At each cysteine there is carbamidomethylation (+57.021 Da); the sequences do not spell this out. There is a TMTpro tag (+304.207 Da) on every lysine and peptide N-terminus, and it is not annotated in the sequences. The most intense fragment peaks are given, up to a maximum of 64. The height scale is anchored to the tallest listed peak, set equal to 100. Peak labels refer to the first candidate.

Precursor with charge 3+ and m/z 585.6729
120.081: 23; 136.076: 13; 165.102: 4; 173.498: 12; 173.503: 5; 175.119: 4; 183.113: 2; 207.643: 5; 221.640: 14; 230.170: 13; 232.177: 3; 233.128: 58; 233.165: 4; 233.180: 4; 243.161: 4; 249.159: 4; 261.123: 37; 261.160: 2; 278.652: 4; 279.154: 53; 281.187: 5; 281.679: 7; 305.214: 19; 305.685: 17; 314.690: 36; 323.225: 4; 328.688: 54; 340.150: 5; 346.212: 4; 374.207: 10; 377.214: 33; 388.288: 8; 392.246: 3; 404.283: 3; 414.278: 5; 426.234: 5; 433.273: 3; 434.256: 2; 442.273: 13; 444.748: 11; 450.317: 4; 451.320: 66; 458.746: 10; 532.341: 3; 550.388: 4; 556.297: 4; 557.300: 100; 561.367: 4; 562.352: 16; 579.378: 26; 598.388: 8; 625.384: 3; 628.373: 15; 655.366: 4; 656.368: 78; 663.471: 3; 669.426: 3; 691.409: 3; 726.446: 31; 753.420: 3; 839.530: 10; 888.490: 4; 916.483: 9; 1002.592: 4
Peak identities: F immonium (120.081), Y immonium (136.076), b1++ (221.640), int PY-CO (233.128), int LF-CO (233.165), int PY (261.123), int LF (261.160), b2++ (279.154), y2-NH3++ (281.679), intact tag (305.214), b3++ (328.688), int PYL (374.207), b4++ (377.214), a1 (414.278), b1 (442.273), y1 (451.320), b5++ (458.746), b2 (557.300), y2-H2O (561.367), y2-NH3 (562.352), y2 (579.378), a3 (628.373), b3 (656.368), y3 (726.446), b4 (753.420), y4 (839.530), a5 (888.490), b5 (916.483), y5 (1002.592)
Top hit: HDVPYLFQK
How sure: 0.99
Other candidates: nothing close
PTMs: only the fixed ones; Elemental formula: C71[13C]14H129N15[15N]4O20; Backbone bonds with an ion: 8 of 8; Precursor neutral mass: 1753.997 Da

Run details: Sample source (organism): Rattus norvegicus. Experimental condition: material: whole brain. The sample was digested using trypsin. Spectra were acquired by HCD fragmentation; the instrument was Orbitrap Fusion.